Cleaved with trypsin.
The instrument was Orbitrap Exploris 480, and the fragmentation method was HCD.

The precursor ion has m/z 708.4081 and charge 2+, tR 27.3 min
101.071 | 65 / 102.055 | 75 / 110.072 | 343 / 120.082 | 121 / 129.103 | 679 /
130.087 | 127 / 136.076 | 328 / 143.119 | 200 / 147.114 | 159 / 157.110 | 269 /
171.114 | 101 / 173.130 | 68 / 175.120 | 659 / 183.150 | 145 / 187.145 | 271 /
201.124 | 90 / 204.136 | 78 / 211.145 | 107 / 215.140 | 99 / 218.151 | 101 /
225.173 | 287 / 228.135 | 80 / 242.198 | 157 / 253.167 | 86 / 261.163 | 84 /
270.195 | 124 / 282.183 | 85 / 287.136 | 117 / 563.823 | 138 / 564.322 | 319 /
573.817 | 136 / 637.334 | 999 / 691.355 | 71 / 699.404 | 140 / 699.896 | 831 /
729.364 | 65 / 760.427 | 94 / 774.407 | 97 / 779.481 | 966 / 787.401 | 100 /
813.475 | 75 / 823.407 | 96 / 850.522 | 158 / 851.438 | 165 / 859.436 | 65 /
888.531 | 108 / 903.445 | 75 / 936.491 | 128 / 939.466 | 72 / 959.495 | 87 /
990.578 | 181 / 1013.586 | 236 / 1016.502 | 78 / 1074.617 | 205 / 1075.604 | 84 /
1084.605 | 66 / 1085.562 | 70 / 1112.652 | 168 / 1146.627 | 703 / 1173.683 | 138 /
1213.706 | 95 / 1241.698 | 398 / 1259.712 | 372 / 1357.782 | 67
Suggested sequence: RIPIIADAYVER
Conf.: 0.99
Monoisotopic mass: 1414.7932 Da | Backbone bonds with an ion: 9 of 11 | From protein: Valine--tRNA ligase (valS, A0A4P6HFE9) | Location: 256-267
Ion assignments: 102.055 -> immonium E; 136.076 -> immonium Y; 157.110 -> y1-H2O; 175.120 -> y1; 183.150 -> internal IP-CO; 211.145 -> internal IP; 242.198 -> a2; 253.167 -> b2-NH3; 270.195 -> b2; 287.136 -> y2-NH3; 573.817 -> y10²⁺; 637.334 -> y5; 699.404 -> parent-H2O²⁺; 699.896 -> parent-NH3²⁺; 779.481 -> b7; 823.407 -> y7; 850.522 -> b8; 936.491 -> y8; 1013.586 -> b9; 1112.652 -> b10; 1146.627 -> y10; 1213.706 -> a11; 1241.698 -> b11; 1259.712 -> y11